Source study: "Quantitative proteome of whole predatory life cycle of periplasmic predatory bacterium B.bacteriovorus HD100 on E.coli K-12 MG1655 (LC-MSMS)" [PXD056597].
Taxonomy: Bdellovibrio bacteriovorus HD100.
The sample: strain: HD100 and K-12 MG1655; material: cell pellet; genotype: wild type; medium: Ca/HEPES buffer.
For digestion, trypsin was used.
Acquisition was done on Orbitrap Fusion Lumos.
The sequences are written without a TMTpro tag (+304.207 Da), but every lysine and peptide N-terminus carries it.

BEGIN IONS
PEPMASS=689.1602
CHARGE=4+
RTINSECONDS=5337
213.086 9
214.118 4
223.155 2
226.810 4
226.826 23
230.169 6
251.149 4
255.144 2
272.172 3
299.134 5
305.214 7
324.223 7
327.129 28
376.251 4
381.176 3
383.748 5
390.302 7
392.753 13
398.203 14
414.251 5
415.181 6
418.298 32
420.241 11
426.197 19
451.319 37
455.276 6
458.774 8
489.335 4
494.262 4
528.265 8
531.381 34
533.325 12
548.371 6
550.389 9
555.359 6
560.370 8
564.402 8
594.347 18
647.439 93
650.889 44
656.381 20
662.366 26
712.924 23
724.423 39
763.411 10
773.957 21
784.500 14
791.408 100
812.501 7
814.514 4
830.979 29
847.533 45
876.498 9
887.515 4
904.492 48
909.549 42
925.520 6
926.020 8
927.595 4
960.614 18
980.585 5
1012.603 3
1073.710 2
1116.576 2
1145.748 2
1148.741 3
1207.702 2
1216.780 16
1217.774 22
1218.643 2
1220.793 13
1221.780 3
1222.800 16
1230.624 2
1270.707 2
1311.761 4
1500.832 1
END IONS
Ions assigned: 272.172 = y2, 555.359 = y5, 812.501 = y8, 909.549 = y9, 455.276 = y9 2+, 980.585 = y10, 1207.702 = y12, 594.347 = b5 2+, 650.889 = b6 2+, 724.423 = b7 2+, 773.957 = b8 2+, 830.979 = b9 2+, 887.515 = b10 2+, 255.144 = y2-NH3, 305.214 = tag ion
Peptide call: KETYGLFVNIAPGVTGLLPR
Confidence: 0.99
Molecular formula: C116[13C]14H211N27[15N]4O33
Precursor mass error: -0.7 ppm
Intensity explained: 21%
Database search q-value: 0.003
Protein match: 30S ribosomal protein S1 (B9G79_12765, A0A1Z3NA98)
Taxon: Bdellovibrio bacteriovorus
Neutral mass: 2752.612 Da
Likely interfering peptide: DLEEIPDNVIADLDIHPVK/4 at m/z 689.14, with 451.319 = y1, 533.325 = b2, 550.389 = y2, 647.439 = y3, 662.366 = b3, 784.500 = y4, 791.408 = b4, 904.492 = b5, 1012.603 = y6, 1116.576 = b7, 1311.761 = y9